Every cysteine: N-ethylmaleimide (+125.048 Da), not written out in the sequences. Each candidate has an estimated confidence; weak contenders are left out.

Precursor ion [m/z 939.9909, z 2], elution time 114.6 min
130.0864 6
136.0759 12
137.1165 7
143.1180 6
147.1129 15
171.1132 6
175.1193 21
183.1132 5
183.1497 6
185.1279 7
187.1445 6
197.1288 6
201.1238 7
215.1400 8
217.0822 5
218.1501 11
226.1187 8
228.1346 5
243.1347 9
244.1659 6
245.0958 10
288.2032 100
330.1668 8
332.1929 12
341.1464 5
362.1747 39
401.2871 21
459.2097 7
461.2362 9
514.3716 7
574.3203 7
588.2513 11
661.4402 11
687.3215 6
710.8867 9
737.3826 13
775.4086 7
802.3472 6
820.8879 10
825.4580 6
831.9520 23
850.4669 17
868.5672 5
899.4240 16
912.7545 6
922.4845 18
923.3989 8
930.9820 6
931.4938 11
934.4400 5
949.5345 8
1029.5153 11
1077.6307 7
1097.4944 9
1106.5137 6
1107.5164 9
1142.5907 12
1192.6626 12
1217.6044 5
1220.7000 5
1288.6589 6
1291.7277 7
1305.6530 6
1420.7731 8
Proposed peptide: TDLEEVDKVLYLENAK
ID confidence: 99%
Alternative assignments: none found
PTMs: none
Chemical formula: C83H135N19O30
Monoisotopic mass: 1877.9622 Da
Error: +2.7 ppm
Matched intensity: 39%
Bond coverage: 14 of 15
Protein match: RING finger protein unkempt (unk, Q86B79)
Protein's organism: Drosophila melanogaster
Observed mass: 1877.967 Da
Stretches of unproven order: T1-D2
Interpreted peaks:
ion	m/z
y14++	831.95
y7	850.47
y1	147.11
y6	737.38
y3	332.19
Imm-Y	136.08
b10	1142.59
y10	1192.66
b9	1029.52
b5	588.25
y2	218.15
y4	461.24
y12++	710.89
b3	330.17
y12	1420.77
y8	949.53
b4	459.21
y9	1077.63
y2-NH3	201.12
y11	1291.73
y13++	775.41
y5	574.32
y1-NH3	130.09
b6	687.32
precursor-H2O++	930.98
b11	1305.65
b7	802.35
b2	217.08

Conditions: Biological source: Drosophila melanogaster. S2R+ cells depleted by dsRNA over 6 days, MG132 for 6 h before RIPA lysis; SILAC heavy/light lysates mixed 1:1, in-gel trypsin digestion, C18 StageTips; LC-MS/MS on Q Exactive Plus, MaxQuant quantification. Sample conditions: strain: S2R+; material: cells; silac mix: Hakai knockdown (heavy) vs lacZ control knockdown (light), forward. Digestion enzyme: trypsin. Peptides were fragmented with HCD and the spectra were recorded on Q Exactive Plus.